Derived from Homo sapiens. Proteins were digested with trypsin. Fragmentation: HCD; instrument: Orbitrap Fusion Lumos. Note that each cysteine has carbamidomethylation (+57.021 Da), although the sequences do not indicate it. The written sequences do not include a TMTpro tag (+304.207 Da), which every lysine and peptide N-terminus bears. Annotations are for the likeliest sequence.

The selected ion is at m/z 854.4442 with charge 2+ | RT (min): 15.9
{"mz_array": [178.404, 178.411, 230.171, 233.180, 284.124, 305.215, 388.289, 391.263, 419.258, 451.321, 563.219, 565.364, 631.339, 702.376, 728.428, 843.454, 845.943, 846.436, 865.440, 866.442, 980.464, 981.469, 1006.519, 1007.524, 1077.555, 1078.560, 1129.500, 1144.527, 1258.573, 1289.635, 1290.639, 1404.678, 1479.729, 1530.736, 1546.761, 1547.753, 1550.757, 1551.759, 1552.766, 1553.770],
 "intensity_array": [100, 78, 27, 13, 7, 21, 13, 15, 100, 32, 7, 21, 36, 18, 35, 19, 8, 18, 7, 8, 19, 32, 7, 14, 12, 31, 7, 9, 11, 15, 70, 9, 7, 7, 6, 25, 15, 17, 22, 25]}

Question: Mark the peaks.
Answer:
y1 +K 451.32
y2 +N 565.36
y3 +Y 728.43
y4 +D 843.45
y5 +Y 1006.52
y6 +A 1077.56
y8 +PD 1289.64
b1 +N 419.26
b3 +PD 631.34
b4 +A 702.38
b5 +Y 865.44
b6 +D 980.46
a1 391.26
internal-PDA 284.12
whole tag 305.22

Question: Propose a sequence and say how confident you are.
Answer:
1) NPDAYDYNK	0.99

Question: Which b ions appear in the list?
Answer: b1, b3, b4, b5 and b6.

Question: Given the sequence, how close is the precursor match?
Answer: -1.3 ppm, based on a calculated m/z of 854.4453.

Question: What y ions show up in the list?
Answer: y1, y2, y3, y4, y5, y6 and y8.